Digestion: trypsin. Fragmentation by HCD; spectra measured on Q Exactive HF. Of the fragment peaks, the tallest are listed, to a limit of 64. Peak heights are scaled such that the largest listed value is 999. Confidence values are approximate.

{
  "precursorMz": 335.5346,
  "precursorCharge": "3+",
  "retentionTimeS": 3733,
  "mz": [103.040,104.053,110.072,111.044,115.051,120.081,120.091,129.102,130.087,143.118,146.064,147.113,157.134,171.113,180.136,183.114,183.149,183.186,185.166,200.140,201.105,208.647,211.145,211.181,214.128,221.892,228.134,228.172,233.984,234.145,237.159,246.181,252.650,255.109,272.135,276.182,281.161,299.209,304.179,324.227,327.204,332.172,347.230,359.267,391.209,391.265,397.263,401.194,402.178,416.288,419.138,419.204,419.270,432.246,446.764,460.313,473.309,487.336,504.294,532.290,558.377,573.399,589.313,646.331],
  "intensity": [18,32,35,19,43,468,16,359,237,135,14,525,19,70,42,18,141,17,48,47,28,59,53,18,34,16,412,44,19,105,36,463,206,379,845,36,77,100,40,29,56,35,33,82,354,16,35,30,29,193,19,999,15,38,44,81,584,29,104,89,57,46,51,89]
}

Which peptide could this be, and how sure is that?
DRFLGGLVK (almost certain)

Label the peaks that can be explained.
115.051 [internal GG] | 120.081 [imm. F] | 129.102 [y1-H2O] | 130.087 [y1-NH3] | 143.118 [internal LG-CO] | 147.113 [y1] | 171.113 [internal LG] | 180.136 [y3 2+] | 208.647 [y4 2+] | 228.134 [internal LGG] | 228.172 [y2-H2O] | 237.159 [y5 2+] | 246.181 [y2] | 255.109 [b2-NH3] | 272.135 [b2] | 276.182 [internal RF-CO] | 304.179 [internal RF] | 327.204 [internal GGLV] | 359.267 [y3] | 391.209 [a3] | 401.194 [b3-H2O] | 402.178 [b3-NH3] | 416.288 [y4] | 419.204 [b3] | 473.309 [y5] | 504.294 [a4] | 532.290 [b4] | 589.313 [b5] | 646.331 [b6]